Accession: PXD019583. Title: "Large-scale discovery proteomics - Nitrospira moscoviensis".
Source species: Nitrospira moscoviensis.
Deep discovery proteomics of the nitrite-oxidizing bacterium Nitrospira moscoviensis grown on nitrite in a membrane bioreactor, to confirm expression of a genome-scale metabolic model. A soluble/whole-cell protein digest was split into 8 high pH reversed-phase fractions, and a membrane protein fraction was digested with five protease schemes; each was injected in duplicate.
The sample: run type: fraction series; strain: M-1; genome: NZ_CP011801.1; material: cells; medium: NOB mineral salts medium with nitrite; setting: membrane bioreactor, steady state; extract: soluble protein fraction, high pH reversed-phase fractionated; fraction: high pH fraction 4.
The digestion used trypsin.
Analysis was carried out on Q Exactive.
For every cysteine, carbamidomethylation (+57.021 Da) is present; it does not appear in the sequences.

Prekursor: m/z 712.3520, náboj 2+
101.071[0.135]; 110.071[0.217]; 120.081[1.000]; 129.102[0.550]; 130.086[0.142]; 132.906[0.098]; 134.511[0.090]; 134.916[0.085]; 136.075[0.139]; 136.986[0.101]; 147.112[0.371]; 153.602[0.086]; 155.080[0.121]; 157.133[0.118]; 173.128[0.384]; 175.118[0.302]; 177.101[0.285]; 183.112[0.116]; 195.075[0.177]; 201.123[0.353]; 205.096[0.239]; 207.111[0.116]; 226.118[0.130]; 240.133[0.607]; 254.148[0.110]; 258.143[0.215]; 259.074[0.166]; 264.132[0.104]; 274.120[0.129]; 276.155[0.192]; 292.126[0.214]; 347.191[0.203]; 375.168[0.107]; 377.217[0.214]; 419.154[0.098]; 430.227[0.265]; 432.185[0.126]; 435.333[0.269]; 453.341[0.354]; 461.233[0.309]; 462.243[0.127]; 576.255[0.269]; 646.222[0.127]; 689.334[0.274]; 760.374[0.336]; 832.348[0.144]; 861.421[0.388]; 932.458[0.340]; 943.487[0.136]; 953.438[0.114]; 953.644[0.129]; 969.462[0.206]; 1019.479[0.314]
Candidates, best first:
1) LSGFSATALDNAEK (prob. 99%)
Monoisotopic mass: 1422.6991 Da | Precursor error: -6.8 ppm | Cleavages seen: 12 of 13 | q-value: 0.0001 | Source protein: RNA polymerase sigma factor (rpoD, A0A0K2G796) | Protein positions: 143-156 | Residues the ladder does not order: L1-S2
Peak identities:
120.08: F immonium
240.13: b3-H2O
129.10: y1-H2O
861.42: y8
173.13: a2
147.11: y1
201.12: b2
932.46: y9
760.37: y7
1019.48: y10
461.23: y4
177.10: GF-CO internal
689.33: y6
576.26: y5
205.10: GF internal
258.14: b3
292.13: SGF internal
347.19: y3
276.16: y2
130.09: y1-NH3
183.11: b2-H2O